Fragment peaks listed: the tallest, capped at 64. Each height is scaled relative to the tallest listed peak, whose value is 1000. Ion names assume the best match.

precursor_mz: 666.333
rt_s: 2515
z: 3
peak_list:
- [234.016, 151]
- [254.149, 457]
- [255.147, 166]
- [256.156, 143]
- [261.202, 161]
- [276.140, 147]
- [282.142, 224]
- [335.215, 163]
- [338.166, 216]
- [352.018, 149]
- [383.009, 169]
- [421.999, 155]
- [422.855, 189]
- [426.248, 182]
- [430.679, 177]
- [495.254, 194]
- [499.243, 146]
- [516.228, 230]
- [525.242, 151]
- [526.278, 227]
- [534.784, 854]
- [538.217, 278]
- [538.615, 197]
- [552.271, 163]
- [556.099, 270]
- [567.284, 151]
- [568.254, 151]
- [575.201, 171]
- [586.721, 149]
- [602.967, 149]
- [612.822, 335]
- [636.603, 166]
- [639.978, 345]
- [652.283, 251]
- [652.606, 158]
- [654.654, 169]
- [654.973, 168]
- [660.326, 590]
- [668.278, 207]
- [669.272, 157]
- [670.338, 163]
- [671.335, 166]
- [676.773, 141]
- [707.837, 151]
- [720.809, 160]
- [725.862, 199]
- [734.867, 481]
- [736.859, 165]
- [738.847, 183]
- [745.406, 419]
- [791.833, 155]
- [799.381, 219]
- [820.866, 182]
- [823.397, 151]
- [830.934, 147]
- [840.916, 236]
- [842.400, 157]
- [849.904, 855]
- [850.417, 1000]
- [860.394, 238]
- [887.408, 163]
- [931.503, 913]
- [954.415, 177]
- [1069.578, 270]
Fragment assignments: y6 (745.406), y8 +SV (931.503), y9++ +H (534.784), y11++ +GV (612.822), y12++ +D (670.338), y13++ +E (734.867), y14++ +E (799.381), y15++ +T (849.904), y9-NH3++ (526.278), y13-H2O++ (725.862), y15-H2O++ (840.916), b2-NH3 (282.142), b10-H2O++ (568.254), b13-H2O++ (738.847), b15-H2O++ (860.394), prec-H2O+++ (660.326)
Candidate sequences:
- (cam)-QLTEEDGVHSVIEENIK (0.65)
Neutral mass: 1995.977 Da

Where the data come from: Species of origin: Homo sapiens. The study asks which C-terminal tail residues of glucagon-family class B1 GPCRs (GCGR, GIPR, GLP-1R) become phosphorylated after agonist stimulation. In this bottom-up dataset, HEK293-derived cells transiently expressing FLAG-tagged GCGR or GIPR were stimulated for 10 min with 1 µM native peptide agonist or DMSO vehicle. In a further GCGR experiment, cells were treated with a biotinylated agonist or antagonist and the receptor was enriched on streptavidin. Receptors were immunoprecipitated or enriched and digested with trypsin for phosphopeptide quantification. The digest was prepared with trypsin.